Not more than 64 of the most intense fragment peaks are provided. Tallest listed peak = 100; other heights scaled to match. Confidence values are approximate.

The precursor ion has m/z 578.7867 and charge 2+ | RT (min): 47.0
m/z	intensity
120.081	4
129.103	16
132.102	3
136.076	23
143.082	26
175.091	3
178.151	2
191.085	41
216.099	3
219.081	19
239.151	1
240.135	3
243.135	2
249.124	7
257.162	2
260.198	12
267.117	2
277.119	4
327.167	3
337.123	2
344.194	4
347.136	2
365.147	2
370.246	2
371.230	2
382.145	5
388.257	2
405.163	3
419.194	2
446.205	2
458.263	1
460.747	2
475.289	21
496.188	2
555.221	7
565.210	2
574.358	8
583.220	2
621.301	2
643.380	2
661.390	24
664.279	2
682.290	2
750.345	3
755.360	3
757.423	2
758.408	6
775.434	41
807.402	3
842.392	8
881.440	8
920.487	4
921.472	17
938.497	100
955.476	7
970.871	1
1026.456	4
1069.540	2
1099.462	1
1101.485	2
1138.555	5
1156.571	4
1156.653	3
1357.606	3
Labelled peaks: [(132.102, "y1 +L"), (260.198, "y2 +K"), (388.257, "y3 +Q"), (475.289, "y4 +S"), (574.358, "y5 +V"), (661.390, "y6 +S"), (775.434, "y7 +N"), (938.497, "y8 +Y"), (1069.540, "y9 +M"), (219.081, "b2 +SM"), (382.145, "b3 +Y"), (496.188, "b4 +N"), (583.220, "b5 +S"), (682.290, "b6 +V"), (370.246, "y3-H2O"), (371.230, "y3-NH3"), (458.263, "y4-NH3"), (643.380, "y6-H2O"), (757.423, "y7-H2O"), (758.408, "y7-NH3"), (920.487, "y8-H2O"), (921.472, "y8-NH3"), (460.747, "y8-H2O²⁺"), (565.210, "b5-H2O"), (664.279, "b6-H2O"), (191.085, "a2"), (555.221, "a5"), (1156.571, "precursor"), (216.099, "int SQ"), (257.162, "int QK"), (344.194, "int SQK"), (347.136, "int YNS-H2O"), (365.147, "int YNS"), (136.076, "imm. Y")]
Possible sequences: {"SMYNSVSQKL": "secure"}
Error: -0.5 ppm
Share of listed intensity explained: 73%
Backbone bonds with an ion: 9 of 9
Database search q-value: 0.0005

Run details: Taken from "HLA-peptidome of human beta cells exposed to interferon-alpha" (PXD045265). Taxon: Homo sapiens. Conditions of this sample: strain: ECN90 beta-cell line; material: pancreatic beta cells; treatment: interferon-alpha; fraction: odd HPLC fractions pool. No digest: the peptides were measured without adding a protease. The instrument used was Q Exactive HF.